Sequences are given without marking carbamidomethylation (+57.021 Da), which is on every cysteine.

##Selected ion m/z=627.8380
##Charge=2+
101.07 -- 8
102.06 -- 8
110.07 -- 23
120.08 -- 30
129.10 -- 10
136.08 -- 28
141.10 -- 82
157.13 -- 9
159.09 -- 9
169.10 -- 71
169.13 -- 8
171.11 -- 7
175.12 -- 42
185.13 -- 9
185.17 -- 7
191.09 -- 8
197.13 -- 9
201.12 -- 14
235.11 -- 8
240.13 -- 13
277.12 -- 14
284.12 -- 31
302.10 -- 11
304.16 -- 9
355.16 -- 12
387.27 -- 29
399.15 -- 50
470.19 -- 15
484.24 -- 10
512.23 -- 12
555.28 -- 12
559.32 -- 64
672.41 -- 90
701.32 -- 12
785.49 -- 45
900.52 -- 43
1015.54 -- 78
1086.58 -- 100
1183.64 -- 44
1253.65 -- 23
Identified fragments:
| m/z | ion |
|---|---|
| 175.12 | y1 |
| 387.27 | y3 |
| 559.32 | y5 |
| 672.41 | y6 |
| 785.49 | y7 |
| 900.52 | y8 |
| 1015.54 | y9 |
| 1086.58 | y10 |
| 1183.64 | y11 |
| 169.10 | b2 |
| 240.13 | b3 |
| 355.16 | b4 |
| 470.19 | b5 |
| 141.10 | a2 |
| 171.11 | int(LG) |
| 284.12 | int(PAD) |
| 302.10 | int(ADD) |
| 399.15 | int(PADD) |
| 512.23 | int(PADDI) |
Plausible peptides: {"APADDILGDLVR": 0.99}
Mods: none
Elemental formula: C54H91N15O19
Calculated monoisotopic mass: 1253.6616 Da
Mass error: -0.1 ppm
Species: Streptomyces rimosus
Neutral mass: 1253.661 Da
Residues whose order the peaks leave open: G8-D9, L10-V11

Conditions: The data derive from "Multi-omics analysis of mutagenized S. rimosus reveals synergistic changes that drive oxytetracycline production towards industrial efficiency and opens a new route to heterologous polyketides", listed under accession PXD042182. The sample was taken from Streptomyces rimosus subsp. rimosus. Sample conditions: material: cells. The sample was digested using trypsin. Spectra from Q Exactive HF. Fragment m/z values are singly charged equivalents where a charge could be assigned, and as recorded otherwise.